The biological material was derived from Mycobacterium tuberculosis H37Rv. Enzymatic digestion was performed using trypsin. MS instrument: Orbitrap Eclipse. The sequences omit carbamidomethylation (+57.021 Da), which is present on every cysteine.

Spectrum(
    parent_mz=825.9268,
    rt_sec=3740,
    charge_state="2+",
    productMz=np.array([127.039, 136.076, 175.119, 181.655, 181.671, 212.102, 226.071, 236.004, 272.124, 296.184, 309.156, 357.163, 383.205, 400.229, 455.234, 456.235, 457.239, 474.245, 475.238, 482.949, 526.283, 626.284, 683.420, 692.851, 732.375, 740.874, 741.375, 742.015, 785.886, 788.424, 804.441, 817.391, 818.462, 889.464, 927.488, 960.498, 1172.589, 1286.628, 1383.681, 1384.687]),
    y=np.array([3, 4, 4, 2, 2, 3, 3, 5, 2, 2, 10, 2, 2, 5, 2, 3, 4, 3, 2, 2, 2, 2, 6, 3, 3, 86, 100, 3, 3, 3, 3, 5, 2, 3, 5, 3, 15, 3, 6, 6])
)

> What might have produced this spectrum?
GLPPNPDATSTSLPGAR
Reliability: 99%
Also possible: -

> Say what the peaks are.
m/z 175.12: y1
m/z 400.23: y4
m/z 788.42: y8
m/z 889.46: y9
m/z 960.50: y10
m/z 1172.59: y12
m/z 1286.63: y13
m/z 1383.68: y14
m/z 740.87: y15++
m/z 383.21: y4-NH3
m/z 309.16: internal PPN
m/z 741.38: y15++ isotope
m/z 1384.69: y14 isotope

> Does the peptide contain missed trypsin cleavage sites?
No missed cleavages.

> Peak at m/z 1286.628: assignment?
The identity of the m/z 1286.628 peak is y13: the last 13 residues (NPDATSTSLPGAR), charge 1+.

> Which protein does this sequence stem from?
4-hydroxy-tetrahydrodipicolinate reductase (dapB, P9WP23), residues 157 to 173.